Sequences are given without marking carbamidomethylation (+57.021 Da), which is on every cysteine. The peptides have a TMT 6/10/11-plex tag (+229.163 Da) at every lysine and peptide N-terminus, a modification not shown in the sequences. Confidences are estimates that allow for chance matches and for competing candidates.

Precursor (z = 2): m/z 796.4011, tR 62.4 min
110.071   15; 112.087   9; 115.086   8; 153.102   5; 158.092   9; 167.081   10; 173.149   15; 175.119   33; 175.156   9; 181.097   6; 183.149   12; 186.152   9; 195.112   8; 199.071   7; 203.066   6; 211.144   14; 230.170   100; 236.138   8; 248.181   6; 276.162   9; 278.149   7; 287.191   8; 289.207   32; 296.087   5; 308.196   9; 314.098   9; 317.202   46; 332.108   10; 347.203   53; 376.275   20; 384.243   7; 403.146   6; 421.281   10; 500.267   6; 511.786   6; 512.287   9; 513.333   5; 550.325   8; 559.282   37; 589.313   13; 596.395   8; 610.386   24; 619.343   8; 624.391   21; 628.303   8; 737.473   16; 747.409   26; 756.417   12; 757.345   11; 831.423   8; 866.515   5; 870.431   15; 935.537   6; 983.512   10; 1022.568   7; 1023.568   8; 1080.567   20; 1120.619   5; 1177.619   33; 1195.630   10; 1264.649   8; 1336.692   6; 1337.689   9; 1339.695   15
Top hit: SPPLLES(ph)PDATR
Conf.: 0.99
Formula: C63[13C]4H112N16[15N]O25P
Monoisotopic mass: 1590.7857 Da
Error: +1.2 ppm
Bonds covered: 7 of 11
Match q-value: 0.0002
Source protein: Sorting nexin-17 (SNX17, Q15036)
Location: 415-426
Measured neutral mass: 1590.788 Da
Order not fixed by the main ion series: P2-L4, P8-D9, A10-T11
Annotation:
110.071   15 (?); 112.087   9 (imm R-NH3); 115.086   8 (?); 153.102   5 (?); 158.092   9 (y1-NH3); 167.081   10 (?); 173.149   15 (?); 175.119   33 (y1); 175.156   9 (?); 181.097   6 (?); 183.149   12 (int. PL-CO); 186.152   9 (?); 195.112   8 (int. PP); 199.071   7 (?); 203.066   6 (?); 211.144   14 (int. PL); 230.170   100 (whole tag); 236.138   8 (?); 248.181   6 (?); 276.162   9 (?); 278.149   7 (?); 287.191   8 (?); 289.207   32 (a1); 296.087   5 (?); 308.196   9 (int. PPL); 314.098   9 (?); 317.202   46 (b1); 332.108   10 (?); 347.203   53 (y3); 376.275   20 (?); 384.243   7 (?); 403.146   6 (?); 421.281   10 (int. PPLL); 500.267   6 (?); 511.786   6 (?); 512.287   9 (?); 513.333   5 (?); 550.325   8 (int. PPLLE); 559.282   37 (y5); 589.313   13 (y11-H3PO4++); 596.395   8 (a4); 610.386   24 (?); 619.343   8 (?); 624.391   21 (b4); 628.303   8 (y6-H3PO4); 737.473   16 (b5); 747.409   26 (p-H3PO4++); 756.417   12 (?); 757.345   11 (y7-H3PO4); 831.423   8 (?); 866.515   5 (b6); 870.431   15 (y8-H3PO4); 935.537   6 (b7-H3PO4); 983.512   10 (y9-H3PO4); 1022.568   7 (?); 1023.568   8 (?); 1080.567   20 (y10-H3PO4); 1120.619   5 (?); 1177.619   33 (y11-H3PO4); 1195.630   10 (?); 1264.649   8 (?); 1336.692   6 (?); 1337.689   9 (?); 1339.695   15 (?)

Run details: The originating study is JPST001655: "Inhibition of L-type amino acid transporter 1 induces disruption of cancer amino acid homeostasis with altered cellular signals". The specimen is from Homo sapiens. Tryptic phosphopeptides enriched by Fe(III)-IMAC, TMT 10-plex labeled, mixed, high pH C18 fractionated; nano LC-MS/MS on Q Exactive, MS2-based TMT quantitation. Recorded for this sample: material: biliary tract cancer cells; strain: KKU-100; time: 15 min; extract: Fe(III)-IMAC phosphopeptide enrichment. Cleaved with trypsin. Mass spectrometer used: Q Exactive.